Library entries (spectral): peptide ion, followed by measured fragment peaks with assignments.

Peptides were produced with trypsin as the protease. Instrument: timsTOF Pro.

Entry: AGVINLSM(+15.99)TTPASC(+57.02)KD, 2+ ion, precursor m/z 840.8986
• 224.112 6.65
• 249.159 7.28
• 262.135 6.55 <y2>
• 298.101 7.38
• 313.219 6.86
• 328.182 6.65
• 343.157 8.11
• 422.173 9.67 <y3>
• 455.257 14.87 <b5>
• 487.202 6.76
• 509.199 24.54 <y4>
• 510.247 8.53
• 518.281 10.39
• 528.211 6.86
• 536.225 7.38
• 536.727 8.21
• 539.787 7.07
• 546.213 6.55
• 568.344 13.93 <b6>
• 577.693 7.17
• 607.810 9.15
• 610.768 7.07
• 619.281 20.69
• 622.216 7.17
• 624.788 6.96
• 644.776 8.84
• 653.788 8.31
• 659.526 11.43
• 677.293 72.85 <y6>
• 684.804 7.07
• 695.328 8.21
• 696.310 7.28
• 704.316 14.87
• 704.373 13.93
• 719.822 9.46
• 734.334 8.00
• 736.314 8.00
• 750.288 7.17
• 778.341 12.68 <y7>
• 780.385 6.76
• 798.377 7.79
• 800.882 6.76
• 815.830 7.69
• 822.347 14.76
• 827.846 8.63
• 831.830 9.77
• 832.903 8.84
• 833.322 24.95
• 833.402 11.54
• 833.877 15.70
• 842.810 7.07
• 846.345 12.78
• 847.434 6.65
• 879.375 7.17 <y8>
• 880.413 7.07
• 958.512 10.91
• 1026.426 17.47 <y9>
• 1049.455 8.63 <y10-CH4SO>
• 1113.452 18.60 <y10>
• 1129.519 10.91
• 1276.565 8.73
• 1340.595 29.20 <y12>
• 1680.795 35.55 <precursor>
• 1681.664 100.00
Confidence: 99%

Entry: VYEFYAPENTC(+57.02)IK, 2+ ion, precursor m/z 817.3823
• 235.145 3.27 <a2>
• 263.136 5.84 <b2>
• 265.116 2.06
• 277.118 3.19 <internal-EF>
• 283.143 3.68
• 293.108 6.30
• 293.115 1.92
• 311.141 1.86
• 382.174 2.69 <internal-FYA>
• 392.180 22.77 <b3>
• 404.176 2.73
• 420.223 2.02 <y3>
• 422.171 6.11 <internal-YEF-H2O>
• 440.180 10.92 <internal-YEF>
• 442.193 2.81 <internal-PENT>
• 463.216 2.42
• 481.243 3.45
• 510.218 5.87
• 511.251 3.58 <a4>
• 521.272 3.93 <y4>
• 539.248 14.23 <b4>
• 565.266 3.34
• 573.268 2.46
• 575.247 3.55
• 602.234 7.34
• 610.286 1.74
• 611.285 1.97
• 626.278 2.05
• 635.314 7.51 <y5>
• 640.389 2.05
• 644.307 2.64
• 646.289 4.39
• 657.305 1.62
• 674.283 9.50
• 674.315 5.92 <a5>
• 702.313 6.07 <b5>
• 715.309 4.14 <internal-PENTC(+57.02)I>
• 720.335 2.42
• 728.332 4.39
• 745.358 3.03
• 764.357 2.81 <y6>
• 769.400 2.37
• 773.342 6.44 <b6>
• 785.352 2.19
• 786.340 1.79
• 843.405 4.50 <y7-H2O>
• 861.411 100.00 <y7>
• 914.426 2.99
• 932.445 49.05 <y8>
• 932.477 5.25
• 961.471 3.27
• 1095.508 32.47 <y9>
• 1124.540 3.71
• 1206.548 1.95
• 1242.575 10.01 <y10>
• 1253.585 4.39
• 1371.618 9.51 <y11>
• 1535.687 2.39
• 1615.741 2.65
• 1616.789 7.34
• 1632.766 4.62
• 1632.877 2.27
• 1635.851 3.97
• 1636.727 2.06
Confidence: 99%

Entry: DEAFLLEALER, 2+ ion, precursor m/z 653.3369
• 217.082 7.96 <a2>
• 245.074 12.19 <b2>
• 316.112 25.54 <b3>
• 331.186 3.00
• 358.136 4.25
• 384.181 5.04
• 410.168 2.11
• 417.244 3.40 <y3>
• 427.253 2.76 <internal-LLEA>
• 428.173 11.47
• 429.198 2.94
• 436.196 2.46
• 443.229 2.94
• 444.222 2.22
• 463.177 5.20 <b4>
• 464.187 2.43
• 481.202 2.78
• 482.185 4.28
• 488.280 21.53 <y4>
• 499.212 27.73
• 499.231 4.47
• 524.234 3.64
• 530.225 3.27
• 530.247 4.30
• 537.307 2.35
• 542.772 2.02
• 547.267 2.32
• 576.265 7.79 <b5>
• 605.270 2.78
• 617.323 43.14 <y5>
• 618.271 2.52
• 618.290 5.00
• 644.335 3.22 <precursor-H2O²⁺>
• 646.283 12.41
• 648.313 7.59
• 712.379 3.35
• 713.388 4.36 <y6-NH3>
• 722.400 4.12
• 728.334 3.14
• 730.406 100.00 <y6>
• 745.349 4.87
• 746.323 2.11
• 757.311 2.17
• 772.306 4.28
• 779.358 5.94
• 780.361 6.69
• 792.381 2.24
• 804.437 5.48
• 825.491 2.81
• 843.490 66.46 <y7>
• 869.347 3.33
• 878.423 6.84
• 918.512 3.77
• 935.447 7.74
• 937.457 4.56
• 990.556 40.43 <y8>
• 1061.598 21.09 <y9>
• 1064.579 3.73
• 1082.518 7.98
• 1103.563 2.98
• 1162.600 5.40
• 1288.672 5.09
• 1313.639 6.67
• 1622.013 2.94
Confidence: 99%